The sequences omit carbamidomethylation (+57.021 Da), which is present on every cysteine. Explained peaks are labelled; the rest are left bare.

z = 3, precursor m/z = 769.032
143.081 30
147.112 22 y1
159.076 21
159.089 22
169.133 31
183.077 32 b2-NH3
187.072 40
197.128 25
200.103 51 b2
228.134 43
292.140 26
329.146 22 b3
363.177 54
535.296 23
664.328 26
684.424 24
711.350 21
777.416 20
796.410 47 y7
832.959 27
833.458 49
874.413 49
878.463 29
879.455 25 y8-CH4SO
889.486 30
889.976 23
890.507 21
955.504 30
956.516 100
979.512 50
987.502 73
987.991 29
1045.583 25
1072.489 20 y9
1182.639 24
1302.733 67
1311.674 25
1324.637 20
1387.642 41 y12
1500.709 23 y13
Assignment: AQEFDTILSDIEM(ox)PHMNGLK
Chance of being right: 0.90
Molecular formula: C99H157N25O34S2
Matched intensity: 21%
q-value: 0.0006
From protein: Response regulator (B9G79_16825, A0A1Z3NCF6)
Taxon: Bdellovibrio bacteriovorus
Another precursor seems to contribute: GELNILPGHAPLITTLETGVMK [z=3] - b2 at 187.072, y6 at 664.328, y7 at 777.416, y8 at 878.463, y9 at 979.512, y12 at 1302.733

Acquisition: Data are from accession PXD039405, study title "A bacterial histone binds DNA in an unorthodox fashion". The sample: organism: Bdellovibrio bacteriovorus; material: cells; extract: whole cell extract; method: Q Exactive, HCD, 120 min gradient. The digest was prepared with trypsin. MS/MS fragmentation: HCD.